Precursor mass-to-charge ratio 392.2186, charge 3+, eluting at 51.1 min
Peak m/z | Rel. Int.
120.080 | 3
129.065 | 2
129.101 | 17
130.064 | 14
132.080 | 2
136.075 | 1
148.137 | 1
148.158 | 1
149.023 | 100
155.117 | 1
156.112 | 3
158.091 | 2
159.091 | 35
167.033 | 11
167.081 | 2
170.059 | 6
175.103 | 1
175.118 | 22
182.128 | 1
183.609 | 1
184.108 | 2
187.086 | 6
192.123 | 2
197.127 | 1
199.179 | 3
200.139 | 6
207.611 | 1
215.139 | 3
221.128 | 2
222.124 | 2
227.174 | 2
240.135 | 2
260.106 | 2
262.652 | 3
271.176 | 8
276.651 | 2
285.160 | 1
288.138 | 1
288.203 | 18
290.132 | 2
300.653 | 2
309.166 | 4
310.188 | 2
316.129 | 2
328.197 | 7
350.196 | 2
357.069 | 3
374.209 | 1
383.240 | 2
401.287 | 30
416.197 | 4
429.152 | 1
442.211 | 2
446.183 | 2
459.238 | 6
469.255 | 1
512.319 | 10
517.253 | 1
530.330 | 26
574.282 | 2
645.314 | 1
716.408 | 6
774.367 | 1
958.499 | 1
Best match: AKQMWEILR
ID confidence: almost certain, 99%
Mods: none
Calculated monoisotopic mass: 1173.6328 Da
Precursor mass error: +1.0 ppm
Explained intensity: 47%
Protein match: Pumilio homolog 3 (PUM3, Q15397)
Protein positions: 138-146
Taxon: Homo sapiens
Order not shown by the fragments: A1-K2
Peak labels: 158.09 y1-NH3; 159.09 Imm-W; 175.12 y1; 182.13 b2-H2O; 199.18 int(IL-CO); 200.14 b2; 227.17 int(IL); 260.11 int(QM); 271.18 y2-NH3; 288.20 y2; 310.19 b3-H2O; 316.13 int(WE); 328.20 b3; 350.20 y5-NH3(2+); 401.29 y3; 442.21 b4-NH3; 446.18 int(QMW); 459.24 b4; 512.32 y4-H2O; 530.33 y4; 574.28 int(KQMW); 645.31 b5; 716.41 y5; 774.37 b6

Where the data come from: Sample: Homo sapiens. Sample details: strain: HaCaT; material: keratinocyte cell lysate; medium: DMEM with 10% fetal bovine serum. Protein cleavage by trypsin. Peptides were fragmented with HCD and the spectra were recorded on Orbitrap Fusion.